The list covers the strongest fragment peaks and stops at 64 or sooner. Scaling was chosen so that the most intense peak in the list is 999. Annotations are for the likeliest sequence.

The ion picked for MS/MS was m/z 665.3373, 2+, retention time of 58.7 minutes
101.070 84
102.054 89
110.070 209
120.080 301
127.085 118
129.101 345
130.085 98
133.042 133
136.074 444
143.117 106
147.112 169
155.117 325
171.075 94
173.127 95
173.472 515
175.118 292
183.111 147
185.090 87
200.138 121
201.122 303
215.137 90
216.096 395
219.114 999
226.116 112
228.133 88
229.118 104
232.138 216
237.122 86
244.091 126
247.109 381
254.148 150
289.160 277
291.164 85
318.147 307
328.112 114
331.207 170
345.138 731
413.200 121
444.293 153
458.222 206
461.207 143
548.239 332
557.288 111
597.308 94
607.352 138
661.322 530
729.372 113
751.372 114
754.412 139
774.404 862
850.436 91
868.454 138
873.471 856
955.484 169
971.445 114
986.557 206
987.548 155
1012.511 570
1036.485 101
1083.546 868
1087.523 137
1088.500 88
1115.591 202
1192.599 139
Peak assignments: {"175.118": "y1 +R", "232.138": "y2 +G", "331.207": "y3 +V", "444.293": "y4 +I", "607.352": "y5 +Y", "754.412": "y6 +F", "868.454": "y7 +N", "955.484": "y8 +S", "1012.511": "y9 +G", "1083.546": "y10 +A", "247.109": "b2 +M[Oxidation]V", "318.147": "b3 +A", "183.111": "b2-CH4SO", "254.148": "b3-CH4SO", "219.114": "a2", "228.133": "internal VAG", "120.080": "imm(F)", "136.074": "imm(Y)"}
Peptide matches:
1) M[Oxidation]VAGSNFYIVGR [99%]
Molecular formula: C59H92N16O17S; Calculated monoisotopic mass: 1328.6547 Da; Precursor mass error: +4.0 ppm; Share of listed intensity explained: 37%; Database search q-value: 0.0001; Order taken from the database: M1-V2
Probably co-isolated: TNEIVILSGDGGR (2+), giving b2 216.096, y3 289.160, b3 345.138, b4 458.222, y5 461.207, y6 548.239, b5 557.288, y7 661.322, y8 774.404, y9 873.471, y10 986.557, y11 1115.591

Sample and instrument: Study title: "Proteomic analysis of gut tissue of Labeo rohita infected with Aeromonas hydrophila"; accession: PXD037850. Taxonomy: Labeo rohita. SDS lysis, FASP trypsin digestion, C18 tip cleanup; 1 ug peptides on Easy-nLC 1200 with Orbitrap Fusion, 120 min gradient, DDA, label-free quantification. Sample conditions: material: intestine tissue; treatment: vehicle (PBS injection); time: 48 hours post infection. Protease used: trypsin. Instrument and fragmentation method: Orbitrap Fusion, HCD.